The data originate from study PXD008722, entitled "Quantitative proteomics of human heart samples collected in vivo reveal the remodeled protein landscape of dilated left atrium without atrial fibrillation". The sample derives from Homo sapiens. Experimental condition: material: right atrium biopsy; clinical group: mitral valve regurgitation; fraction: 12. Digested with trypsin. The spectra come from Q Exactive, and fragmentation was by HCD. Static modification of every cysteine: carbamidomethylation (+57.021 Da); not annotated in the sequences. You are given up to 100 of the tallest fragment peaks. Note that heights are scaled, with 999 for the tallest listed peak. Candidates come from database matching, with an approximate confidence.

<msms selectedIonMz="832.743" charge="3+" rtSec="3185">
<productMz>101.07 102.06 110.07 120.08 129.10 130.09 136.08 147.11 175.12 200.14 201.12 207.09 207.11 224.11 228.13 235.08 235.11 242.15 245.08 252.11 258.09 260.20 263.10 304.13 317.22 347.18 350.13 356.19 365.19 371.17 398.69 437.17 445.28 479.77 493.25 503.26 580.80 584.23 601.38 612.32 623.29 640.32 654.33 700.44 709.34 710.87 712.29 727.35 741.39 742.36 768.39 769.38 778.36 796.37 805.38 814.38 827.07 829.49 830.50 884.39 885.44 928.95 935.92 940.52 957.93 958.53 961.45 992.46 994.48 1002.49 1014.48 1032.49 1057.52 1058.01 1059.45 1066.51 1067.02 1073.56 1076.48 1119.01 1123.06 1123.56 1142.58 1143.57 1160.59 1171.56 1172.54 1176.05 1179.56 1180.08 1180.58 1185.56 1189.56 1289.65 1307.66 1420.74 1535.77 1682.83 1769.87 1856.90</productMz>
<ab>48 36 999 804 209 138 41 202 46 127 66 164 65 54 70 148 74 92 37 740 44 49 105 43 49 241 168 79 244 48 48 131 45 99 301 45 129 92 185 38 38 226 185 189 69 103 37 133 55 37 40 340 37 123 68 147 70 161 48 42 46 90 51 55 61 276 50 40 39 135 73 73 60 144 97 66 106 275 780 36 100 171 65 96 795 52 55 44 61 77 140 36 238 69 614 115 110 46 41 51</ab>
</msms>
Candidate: HNIQFSSFDIFSDEEVRQGLK
ID confidence: 99%
Modified residues: none | Chemical formula: C111H166N30O36 | Explained intensity: 88% | Bond coverage: 20 of 20 | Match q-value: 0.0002 | Observed mass: 2495.207 Da | Order not shown by the fragments: none
Peak annotations: 101.07 [imm Q], 102.06 [imm E], 110.07 [imm H], 120.08 [imm F], 129.10 [y1-H2O], 130.09 [y1-NH3], 147.11 [y1], 200.14 [int. NI-CO], 207.11 [int. FS-CO], 224.11 [a2], 228.13 [int. NI], 235.08 [b2-NH3], 235.11 [int. FS], 242.15 [int. IQ], 245.08 [int. DE], 252.11 [b2], 260.20 [y2], 263.10 [int. FD], 317.22 [y3], 347.18 [b3-H2O], 350.13 [int. SFD], 356.19 [int. NIQ], 365.19 [b3], 398.69 [b7-H2O²⁺], 437.17 [int. SSFD], 445.28 [y4], 479.77 [y8²⁺], 493.25 [b4], 503.26 [int. NIQF], 580.80 [y10²⁺], 601.38 [y5], 612.32 [a5], 623.29 [b5-NH3], 640.32 [b5], 654.33 [y11²⁺], 700.44 [y6], 709.34 [b6-H2O], 710.87 [y12²⁺], 727.35 [b6], 768.39 [y13²⁺], 796.37 [b7-H2O], 814.38 [b7], 827.07 [p-NH3³⁺], 829.49 [y7], 885.44 [y15²⁺], 928.95 [y16²⁺], 940.52 [y8-H2O], 958.53 [y8], 961.45 [b8], 1002.49 [y17²⁺], 1057.52 [y18-H2O²⁺], 1058.01 [y18-NH3²⁺], 1059.45 [b9-NH3], 1066.51 [y18²⁺], 1067.02 [y18²⁺ M+1], 1073.56 [y9], 1076.48 [b9], 1119.01 [b19²⁺], 1123.06 [y19²⁺], 1123.56 [y19²⁺ M+1], 1142.58 [y10-H2O], 1143.57 [y10-NH3], 1160.59 [y10], 1171.56 [b10-H2O], 1172.54 [b10-NH3], 1180.08 [y20²⁺], 1180.58 [y20²⁺ M+1], 1189.56 [b10], 1289.65 [y11-H2O], 1307.66 [y11], 1420.74 [y12], 1535.77 [y13], 1682.83 [y14], 1769.87 [y15], 1856.90 [y16]